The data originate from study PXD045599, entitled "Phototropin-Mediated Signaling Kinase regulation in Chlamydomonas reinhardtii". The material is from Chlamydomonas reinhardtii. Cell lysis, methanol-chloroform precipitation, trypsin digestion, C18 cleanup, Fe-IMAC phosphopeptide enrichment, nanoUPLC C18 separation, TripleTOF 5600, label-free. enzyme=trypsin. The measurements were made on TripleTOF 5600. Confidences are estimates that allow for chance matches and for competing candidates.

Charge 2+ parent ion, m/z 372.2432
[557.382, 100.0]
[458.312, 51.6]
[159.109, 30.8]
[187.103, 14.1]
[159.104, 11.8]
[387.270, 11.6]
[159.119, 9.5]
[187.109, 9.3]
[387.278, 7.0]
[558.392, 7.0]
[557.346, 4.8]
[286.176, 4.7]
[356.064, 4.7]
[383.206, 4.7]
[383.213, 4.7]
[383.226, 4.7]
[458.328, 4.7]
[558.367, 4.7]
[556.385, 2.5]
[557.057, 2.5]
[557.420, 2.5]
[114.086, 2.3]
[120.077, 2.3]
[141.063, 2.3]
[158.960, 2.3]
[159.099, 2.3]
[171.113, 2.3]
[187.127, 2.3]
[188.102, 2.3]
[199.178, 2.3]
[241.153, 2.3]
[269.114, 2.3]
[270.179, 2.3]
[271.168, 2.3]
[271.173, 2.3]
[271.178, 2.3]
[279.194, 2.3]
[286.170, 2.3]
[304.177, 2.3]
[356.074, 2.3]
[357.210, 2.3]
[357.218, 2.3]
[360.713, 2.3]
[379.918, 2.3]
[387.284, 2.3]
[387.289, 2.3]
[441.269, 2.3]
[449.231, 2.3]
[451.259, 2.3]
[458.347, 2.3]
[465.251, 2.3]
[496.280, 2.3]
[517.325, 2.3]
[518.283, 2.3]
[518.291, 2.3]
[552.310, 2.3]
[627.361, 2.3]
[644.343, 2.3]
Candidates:
* SVVAVLR, probability 65%
Neutral mass: 742.472 Da
Fragment annotation: 171.113 is internal VA, 187.109 is b2, 271.178 is y2-NH3, 279.194 is y5++, 286.176 is b3, 357.210 is b4, 387.270 is y3, 458.312 is y4, 557.382 is y5